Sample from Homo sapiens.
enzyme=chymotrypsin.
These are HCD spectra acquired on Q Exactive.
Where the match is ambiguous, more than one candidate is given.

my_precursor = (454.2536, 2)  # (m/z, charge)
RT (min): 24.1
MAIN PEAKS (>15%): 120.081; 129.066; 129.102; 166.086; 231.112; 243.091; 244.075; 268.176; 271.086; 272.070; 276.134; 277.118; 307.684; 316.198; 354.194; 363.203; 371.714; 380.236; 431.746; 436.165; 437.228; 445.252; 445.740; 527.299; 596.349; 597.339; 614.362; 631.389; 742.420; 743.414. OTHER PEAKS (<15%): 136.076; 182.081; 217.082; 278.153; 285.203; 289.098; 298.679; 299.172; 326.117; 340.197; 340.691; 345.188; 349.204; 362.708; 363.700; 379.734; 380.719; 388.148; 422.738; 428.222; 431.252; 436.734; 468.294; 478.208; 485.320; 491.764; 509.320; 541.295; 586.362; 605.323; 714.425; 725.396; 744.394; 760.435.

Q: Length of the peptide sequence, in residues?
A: Peptide length = 7 residues.

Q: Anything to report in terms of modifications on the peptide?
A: None to report.

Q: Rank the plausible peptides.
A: KRISEQF [fairly high]

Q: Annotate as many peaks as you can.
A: 166.086 (y1), 285.203 (b2), 485.320 (b4), 614.362 (b5), 307.684 (b5++), 742.420 (b6), 371.714 (b6++), 276.134 (y2-H2O), 277.118 (y2-NH3), 268.176 (b2-NH3), 468.294 (b4-NH3), 596.349 (b5-H2O), 597.339 (b5-NH3), 298.679 (b5-H2O++), 299.172 (b5-NH3++), 725.396 (b6-NH3), 362.708 (b6-H2O++), 363.203 (b6-NH3++), 586.362 (a5), 714.425 (a6), 445.252 (p-H2O++), 445.740 (p-NH3++), 217.082 (int. SE), 120.081 (imm F)

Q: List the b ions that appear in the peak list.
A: b2, b4, b5 and b6.